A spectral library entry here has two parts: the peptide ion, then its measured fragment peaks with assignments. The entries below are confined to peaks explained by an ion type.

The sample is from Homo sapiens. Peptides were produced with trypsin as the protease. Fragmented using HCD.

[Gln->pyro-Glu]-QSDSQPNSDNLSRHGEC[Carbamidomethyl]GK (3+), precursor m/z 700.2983
(101.071 40) [immonium Q] (110.071 22) [immonium H]
(129.102 74) [y1-H2O] (130.086 24) [y1-NH3]
(147.112 45) [y1] (175.072 46) [internal-SD-CO]
(181.060 43) [b2-H2O] (185.057 26) [internal-SD-H2O]
(198.086 54) [internal-SQ-H2O] (199.072 41) [b2]
(203.066 28) [internal-SD] (212.104 23) [internal-PN]
(216.098 44) [internal-SQ] (314.098 122) [b3]
(364.166 40) [y3] (373.135 45) [a4]
(383.120 81) [b4-H2O] (401.130 133) [b4]
(418.156 29) [internal-SDSQ] (511.181 43) [b5-H2O]
(550.230 32) [y5] (680.303 55) [y12 2+]
(737.327 40) [y13 2+] (776.839 90) [y14-H2O 2+]
(777.342 119) [y14-NH3 2+] (785.854 999) [y14 2+]
(841.366 49) [y15-NH3 2+] (1359.588 31) [y12]
Match confidence: 0.99

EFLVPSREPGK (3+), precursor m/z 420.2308
(102.055 25) [a1] (120.081 189) [immonium F]
(129.102 185) [y1-H2O] (130.086 151) [y1-NH3]
(147.113 127) [y1] (185.165 154) [internal-LV-CO]
(199.107 23) [internal-EP-CO] (204.134 50) [y2]
(213.159 37) [internal-LV] (227.101 24) [internal-EP]
(249.123 104) [a2] (259.106 23) [b2-H2O]
(277.118 22) [b2] (284.122 38) [internal-EPG]
(301.187 93) [y3] (337.184 21) [y6 2+]
(372.192 82) [b3-H2O] (376.706 76) [y7-H2O 2+]
(377.199 43) [y7-NH3 2+] (385.711 999) [y7 2+]
(435.247 121) [y8 2+] (470.234 75) [internal-PSRE]
(624.310 66) [internal-PSREPG] (673.362 135) [b6]
(770.414 223) [y7]
Match confidence: 0.99

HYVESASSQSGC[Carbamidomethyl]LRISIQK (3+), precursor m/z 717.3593
(101.071 260) [immonium Q] (110.071 943) [immonium H]
(129.102 457) [y1-H2O] (130.086 228) [y1-NH3]
(136.076 187) [immonium Y] (147.113 347) [y1]
(201.124 101) [internal-IS] (216.098 114) [internal-SQ]
(229.118 106) [internal-VE] (242.150 71) [internal-IQ]
(257.160 113) [y2-H2O] (258.144 234) [y2-NH3]
(273.134 745) [a2] (275.171 149) [y2]
(301.129 999) [b2] (382.187 243) [b3-H2O]
(400.198 184) [b3] (475.287 80) [y4]
(529.237 133) [b4] (687.313 82) [b6]
(711.353 196) [parent-H2O 3+] (732.389 195) [y13 2+]
(767.905 109) [y14 2+] (774.342 85) [b7]
(781.848 88) [b14 2+] (811.419 279) [y15 2+]
(829.398 178) [b15-H2O 2+] (872.896 75) [b16-H2O 2+]
(875.938 382) [y16 2+] (881.914 229) [b16 2+]
(925.473 877) [y17 2+] (929.449 79) [b17-H2O 2+]
(938.454 158) [b17 2+] (998.491 84) [y18-NH3 2+]
(1002.485 169) [b18 2+] (1007.001 386) [y18 2+]
(1074.613 121) [y9] (1161.643 194) [y10]
(1376.715 89) [y12]
Match confidence: 0.99

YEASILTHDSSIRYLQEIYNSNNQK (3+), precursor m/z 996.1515
(110.071 127) [immonium H] (129.102 198) [y1-H2O]
(130.086 133) [y1-NH3] (136.075 780) [immonium Y]
(147.112 198) [y1] (202.084 90) [internal-NS]
(257.160 85) [y2-H2O] (258.144 162) [y2-NH3]
(265.118 663) [a2] (275.171 123) [y2]
(293.112 999) [b2] (364.149 443) [b3]
(389.214 171) [y3] (433.171 460) [b4-H2O]
(451.181 338) [b4] (503.256 104) [y4]
(536.270 165) [a5] (546.254 306) [b5-H2O]
(564.263 174) [b5] (590.289 173) [y5]
(704.333 191) [y6] (737.363 132) [b13 2+]
(867.394 334) [y7] (875.105 146) [y22 3+]
(875.441 297) [b15 2+] (898.787 336) [y23 3+]
(939.470 119) [b16 2+] (941.801 94) [y24 3+]
(978.986 296) [y16 2+] (980.477 156) [y8]
(990.485 480) [parent-NH3 3+] (1003.992 250) [b17 2+]
(1030.483 107) [b9] (1036.504 323) [y17 2+]
(1060.536 229) [b18 2+] (1096.523 138) [y18-NH3 2+]
(1105.034 583) [y18 2+] (1109.521 110) [y9]
(1142.066 105) [b19 2+] (1147.047 175) [y19-NH3 2+]
(1155.557 834) [y19 2+] (1199.093 87) [b20 2+]
(1203.589 198) [y20-NH3 2+] (1212.104 741) [y20 2+]
(1268.650 173) [y21 2+] (1299.636 85) [b22 2+]
(1312.164 182) [y22 2+] (1339.168 80) [y23-NH3 2+]
(1347.674 277) [y23 2+]
Match confidence: 0.99

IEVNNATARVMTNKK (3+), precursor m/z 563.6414
(102.055 77) [immonium E] (129.102 314) [y1-H2O]
(130.086 95) [y1-NH3] (147.112 191) [y1]
(186.124 44) [internal-VN-CO] (214.118 91) [internal-VN]
(215.139 625) [a2] (229.093 38) [internal-NN]
(243.133 561) [b2] (275.208 58) [y2]
(389.247 41) [y3] (490.298 36) [y4]
(524.799 56) [y9 2+] (560.322 81) [y10 2+]
(617.341 112) [y11 2+] (665.355 64) [y12-H2O 2+]
(665.848 96) [y12-NH3 2+] (674.361 401) [y12 2+]
(714.891 52) [y13-H2O 2+] (715.382 148) [y13-NH3 2+]
(723.894 999) [y13 2+] (779.413 87) [y14-H2O 2+]
(779.906 172) [y14-NH3 2+] (788.416 581) [y14 2+]
(1048.586 52) [y9] (1300.658 47) [b12]
Match confidence: 0.99